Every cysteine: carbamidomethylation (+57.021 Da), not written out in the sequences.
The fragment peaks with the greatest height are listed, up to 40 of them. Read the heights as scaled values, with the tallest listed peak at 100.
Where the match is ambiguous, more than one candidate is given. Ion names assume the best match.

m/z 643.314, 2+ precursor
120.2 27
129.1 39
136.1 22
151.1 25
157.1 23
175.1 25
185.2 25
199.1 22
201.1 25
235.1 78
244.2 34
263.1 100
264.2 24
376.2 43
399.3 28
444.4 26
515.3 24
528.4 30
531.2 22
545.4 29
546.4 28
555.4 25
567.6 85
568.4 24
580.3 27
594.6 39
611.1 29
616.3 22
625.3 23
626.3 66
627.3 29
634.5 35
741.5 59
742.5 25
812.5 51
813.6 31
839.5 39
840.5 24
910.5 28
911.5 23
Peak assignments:
b2	263.1
a2	235.1
y6	626.3
y9-98	741.5
y10-98	812.5
b3	376.2
y1-18	129.1
precursor-98^2	594.6
y9	839.5
precursor-18^2	634.5
y10-98 13C	813.6
y6-98	528.4
y10	910.5
immonium F	120.2
y5	555.4
y9-98 13C	742.5
y9 13C	840.5
Hits:
1) DFLAGGVAAAVS(+79.97)K | 0.99
PTMs: phosphorylation on S12
Molecular formula: C54H89N14O20P
Calculated monoisotopic mass: 1284.6115 Da
Share of listed intensity explained: 54%
Precursor neutral mass: 1284.613 Da

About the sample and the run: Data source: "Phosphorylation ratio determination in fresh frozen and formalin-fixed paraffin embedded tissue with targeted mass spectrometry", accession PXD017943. Sample origin: Homo sapiens. Sample details: material: fresh frozen brain tissue; clinical group: normal brain. Acquisition instrument: Orbitrap Fusion Lumos. Fragment tolerance: 0.5 m/z.